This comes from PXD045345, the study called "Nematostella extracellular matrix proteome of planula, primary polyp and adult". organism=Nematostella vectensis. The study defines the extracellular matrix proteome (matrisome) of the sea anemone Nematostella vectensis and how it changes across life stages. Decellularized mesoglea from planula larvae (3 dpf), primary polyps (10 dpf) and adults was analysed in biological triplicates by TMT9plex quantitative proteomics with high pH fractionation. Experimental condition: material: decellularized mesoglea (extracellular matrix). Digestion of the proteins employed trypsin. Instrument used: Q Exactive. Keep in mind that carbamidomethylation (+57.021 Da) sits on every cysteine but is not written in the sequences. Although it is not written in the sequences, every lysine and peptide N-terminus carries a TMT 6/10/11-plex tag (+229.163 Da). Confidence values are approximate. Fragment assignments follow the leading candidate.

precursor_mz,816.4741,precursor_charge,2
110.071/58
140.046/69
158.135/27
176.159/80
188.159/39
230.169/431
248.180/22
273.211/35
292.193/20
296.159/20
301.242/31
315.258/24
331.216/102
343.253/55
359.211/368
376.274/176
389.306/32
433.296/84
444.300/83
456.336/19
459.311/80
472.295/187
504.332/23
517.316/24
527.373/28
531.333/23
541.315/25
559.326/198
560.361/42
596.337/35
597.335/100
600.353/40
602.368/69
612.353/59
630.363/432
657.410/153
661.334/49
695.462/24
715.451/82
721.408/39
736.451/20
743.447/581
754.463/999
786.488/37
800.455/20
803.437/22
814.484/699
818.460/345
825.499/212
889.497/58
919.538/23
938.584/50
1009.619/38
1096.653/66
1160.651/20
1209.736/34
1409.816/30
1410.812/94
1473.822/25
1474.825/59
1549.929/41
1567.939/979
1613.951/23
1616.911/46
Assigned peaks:
| m/z | ion |
|---|---|
| 376.274 | y1 |
| 721.408 | y4 |
| 818.460 | y5 |
| 889.497 | y6 |
| 1160.651 | y9 |
| 359.211 | b1 |
| 472.295 | b2 |
| 559.326 | b3 |
| 630.363 | b4 |
| 743.447 | b5 |
| 814.484 | b6 |
| 459.311 | y2-CH4SO |
| 560.361 | y3-CH4SO |
| 657.410 | y4-CH4SO |
| 754.463 | y5-CH4SO |
| 800.455 | y5-H2O |
| 825.499 | y6-CH4SO |
| 938.584 | y7-CH4SO |
| 1009.619 | y8-CH4SO |
| 1096.653 | y9-CH4SO |
| 1209.736 | y10-CH4SO |
| 541.315 | b3-H2O |
| 612.353 | b4-H2O |
| 331.216 | a1 |
| 444.300 | a2 |
| 531.333 | a3 |
| 602.368 | a4 |
| 715.451 | a5 |
| 786.488 | a6 |
| 296.159 | internal PPT |
| 230.169 | whole tag |
Peptide matches:
  EISALAPPTM(+15.99)K (confidence 0.99)
Mods: oxidation on M10
Elemental formula: C67[13C]8H128N14[15N]2O21S
Mass error: -2.0 ppm
Explained intensity: 72%
Bond coverage: 8 of 10
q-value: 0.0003
Neutral mass: 1630.934 Da